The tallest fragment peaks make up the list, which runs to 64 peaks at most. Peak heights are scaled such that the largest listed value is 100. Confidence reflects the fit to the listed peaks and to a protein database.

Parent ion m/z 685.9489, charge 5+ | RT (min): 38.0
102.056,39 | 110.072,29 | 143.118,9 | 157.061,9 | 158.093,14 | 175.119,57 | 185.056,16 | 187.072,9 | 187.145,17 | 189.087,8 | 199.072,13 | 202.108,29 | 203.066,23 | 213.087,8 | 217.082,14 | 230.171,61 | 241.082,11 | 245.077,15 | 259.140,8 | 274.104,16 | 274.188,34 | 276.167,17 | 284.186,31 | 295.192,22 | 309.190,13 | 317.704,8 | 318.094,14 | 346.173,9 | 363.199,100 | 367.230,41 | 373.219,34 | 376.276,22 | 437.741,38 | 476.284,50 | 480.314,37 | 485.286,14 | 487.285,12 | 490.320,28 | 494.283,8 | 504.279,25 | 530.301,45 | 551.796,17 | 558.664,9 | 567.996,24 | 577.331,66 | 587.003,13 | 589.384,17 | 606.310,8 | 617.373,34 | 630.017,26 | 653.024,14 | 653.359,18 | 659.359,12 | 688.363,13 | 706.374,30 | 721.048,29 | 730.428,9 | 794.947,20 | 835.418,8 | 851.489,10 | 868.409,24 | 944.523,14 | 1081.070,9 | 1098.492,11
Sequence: (tmt)-HIHQELDK(tmt)ELGESEGLSDDEETISTR
Match probability: 0.99
Modified residues: a TMT 6/10/11-plex tag on the N-terminus and a TMT 6/10/11-plex tag on K8
Monoisotopic mass: 3424.7000 Da
Precursor error: +2.4 ppm
Explained intensity: 75%
Bond coverage: 20 of 25
Organism: Mus musculus
Neutral mass: 3424.708 Da
Stretches of unproven order: S13-G15, L16-D19
Marked peaks: 363.199 = y3, 577.331 = y5, 230.171 = intact tag, 175.119 = y1, 476.284 = y4, 530.301 = b9^3, 367.230 = b1, 102.056 = immonium E, 437.741 = b5^2, 480.314 = b2, 617.373 = b3, 373.219 = b4^2, 706.374 = y6, 110.072 = immonium H, 721.048 = b15^3, 630.017 = b12^3, 567.996 = b10^3, 203.066 = int. SD, 794.947 = b9^2, 551.796 = b7^2, 276.167 = y2, 589.384 = a3, 274.104 = int. GES, 185.056 = int. SD-18, 245.077 = int. DE, 318.094 = int. SDD, 158.093 = y1-17, 944.523 = b12^2, 217.082 = int. ES, 688.363 = y6-18, 309.190 = b3^2, 587.003 = b11^3, 199.072 = int. ES-18, 487.285 = b8^3, 851.489 = b10^2, 730.428 = b8^2, 1081.070 = b15^2, 187.072 = int. GE, 346.173 = y3-17, 494.283 = b6^2, 259.140 = y2-17, 835.418 = y7, 189.087 = int. ST

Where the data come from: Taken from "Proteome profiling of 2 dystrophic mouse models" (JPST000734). Origin (species): Mus musculus. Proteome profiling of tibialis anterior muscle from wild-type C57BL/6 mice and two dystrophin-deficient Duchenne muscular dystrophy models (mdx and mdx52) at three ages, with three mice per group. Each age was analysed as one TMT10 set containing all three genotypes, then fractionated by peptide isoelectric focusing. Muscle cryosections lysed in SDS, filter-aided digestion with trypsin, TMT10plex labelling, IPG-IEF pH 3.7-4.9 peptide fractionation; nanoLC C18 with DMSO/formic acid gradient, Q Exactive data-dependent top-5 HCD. Sample conditions: strain: C57BL/6 background; material: tibialis anterior muscle; health: mixed: healthy and Duchenne muscular dystrophy models; multiplexed genotypes: wild type, mdx, mdx52 (3 mice each); fraction: IEF fraction 37. The digestion used trypsin. Instrument: Q Exactive, HCD.